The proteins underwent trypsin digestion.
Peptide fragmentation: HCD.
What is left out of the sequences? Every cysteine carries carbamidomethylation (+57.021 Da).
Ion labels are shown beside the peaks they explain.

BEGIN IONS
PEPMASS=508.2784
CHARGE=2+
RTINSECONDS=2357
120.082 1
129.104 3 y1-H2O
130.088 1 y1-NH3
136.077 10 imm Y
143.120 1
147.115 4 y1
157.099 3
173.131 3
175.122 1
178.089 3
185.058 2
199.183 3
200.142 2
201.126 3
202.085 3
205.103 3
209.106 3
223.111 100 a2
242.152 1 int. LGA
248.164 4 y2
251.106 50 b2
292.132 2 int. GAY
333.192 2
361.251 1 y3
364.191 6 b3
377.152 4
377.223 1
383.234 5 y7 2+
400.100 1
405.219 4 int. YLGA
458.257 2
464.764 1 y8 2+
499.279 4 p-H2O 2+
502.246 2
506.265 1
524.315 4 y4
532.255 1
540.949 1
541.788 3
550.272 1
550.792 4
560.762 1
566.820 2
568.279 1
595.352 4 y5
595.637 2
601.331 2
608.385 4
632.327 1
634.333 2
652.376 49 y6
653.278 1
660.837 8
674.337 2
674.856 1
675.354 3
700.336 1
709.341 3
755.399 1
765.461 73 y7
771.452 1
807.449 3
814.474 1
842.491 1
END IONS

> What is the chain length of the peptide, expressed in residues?
9 residues in total.

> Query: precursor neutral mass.
The value is 1014.542 Da, the product of (m/z − 1.00728) and 2.

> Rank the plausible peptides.
#1 SYLGAYITK, confident, 99%

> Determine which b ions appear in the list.
b2 and b3.

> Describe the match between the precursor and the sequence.
m/z (calc) = 508.2766; error = +3.6 ppm.

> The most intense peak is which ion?
m/z 223.111 represents a2, namely the first 2 residues (SY), charge 1+, minus CO.